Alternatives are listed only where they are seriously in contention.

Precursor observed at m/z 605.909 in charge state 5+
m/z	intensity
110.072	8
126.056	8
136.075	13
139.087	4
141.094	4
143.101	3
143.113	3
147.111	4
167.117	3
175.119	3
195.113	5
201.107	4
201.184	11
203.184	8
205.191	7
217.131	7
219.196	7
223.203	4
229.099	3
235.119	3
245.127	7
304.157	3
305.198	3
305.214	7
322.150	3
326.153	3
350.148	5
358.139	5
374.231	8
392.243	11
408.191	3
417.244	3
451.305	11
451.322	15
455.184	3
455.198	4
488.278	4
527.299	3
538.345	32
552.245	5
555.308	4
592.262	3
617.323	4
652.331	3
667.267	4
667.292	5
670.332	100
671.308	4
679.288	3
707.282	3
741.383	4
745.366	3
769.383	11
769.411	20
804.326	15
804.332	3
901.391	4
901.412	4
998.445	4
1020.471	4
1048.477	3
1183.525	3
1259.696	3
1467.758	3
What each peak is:
110.072 imm. H
136.075 imm. Y
167.117 internal PP-CO
195.113 internal PP
201.107 internal PM-CO
229.099 internal PM
235.119 internal HP
245.127 internal PF
305.214 tag ion
326.153 internal PPM
350.148 internal PDH
374.231 y4-H2O 2+
392.243 b1
408.191 internal PFY
451.322 y1
455.198 internal PPME
538.345 y2
552.245 internal PPPME
555.308 b2
652.331 b3-H2O
670.332 b3
707.282 internal PMEPDH
769.411 b4
1259.696 y8
Putative IDs:
* (itraq8)-SYDVPPPPMEPDHPFYSNISK(itraq8), 90%
Modified residues: an iTRAQ 8-plex tag on the N-terminus and an iTRAQ 8-plex tag on K21
Chemical formula: C125[13C]14H205N31[15N]2O40S
Share of listed intensity explained: 58%
Bonds covered: 7 of 20
Protein: Phosphoglycerate mutase (PGAM1, A0ABI7Y6N8)
Order taken from the database: P5-H13, P14-I19

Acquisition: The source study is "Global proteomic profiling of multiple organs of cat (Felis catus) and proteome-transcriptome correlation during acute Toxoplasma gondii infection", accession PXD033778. The analysed material came from Felis catus. Proteins were subjected to digestion with trypsin. Source instrument: TripleTOF 5600.